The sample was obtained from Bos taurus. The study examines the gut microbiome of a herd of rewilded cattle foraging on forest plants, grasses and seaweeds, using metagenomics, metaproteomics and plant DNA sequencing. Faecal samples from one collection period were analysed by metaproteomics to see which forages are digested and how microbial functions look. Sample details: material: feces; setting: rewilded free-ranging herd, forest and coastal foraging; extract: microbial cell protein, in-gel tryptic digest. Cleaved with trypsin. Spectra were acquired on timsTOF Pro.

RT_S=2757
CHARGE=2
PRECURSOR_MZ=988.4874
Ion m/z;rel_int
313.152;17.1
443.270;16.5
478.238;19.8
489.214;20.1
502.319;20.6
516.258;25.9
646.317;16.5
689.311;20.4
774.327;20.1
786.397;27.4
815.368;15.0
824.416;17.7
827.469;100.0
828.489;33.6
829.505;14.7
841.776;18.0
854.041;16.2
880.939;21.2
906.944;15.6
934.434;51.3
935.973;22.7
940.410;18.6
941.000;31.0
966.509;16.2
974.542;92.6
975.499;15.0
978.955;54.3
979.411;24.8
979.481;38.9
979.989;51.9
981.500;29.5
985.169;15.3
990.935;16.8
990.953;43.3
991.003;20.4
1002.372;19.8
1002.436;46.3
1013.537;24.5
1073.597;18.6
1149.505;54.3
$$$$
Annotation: b9+ = 774.327 | y15++ = 824.416 | y7+ = 827.469 | y16++ = 880.939 | y8+ = 974.542 | prec-H2O++ = 979.481 | prec-NH3++ = 979.989 | b11+ = 1002.436 | y9+ = 1073.597 | b12+ = 1149.505
Top hit: ASGLGEGDSEVFPTQQVVR
Conf.: fairly high
Chemical formula: C84H134N24O31
Precursor mass error: -2.2 ppm
Matched intensity: 40%
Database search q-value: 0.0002
Organism: Bos taurus
Neutral mass: 1974.960 Da
Residues whose order the peaks leave open: A1-G3, G5-S9, P13-R19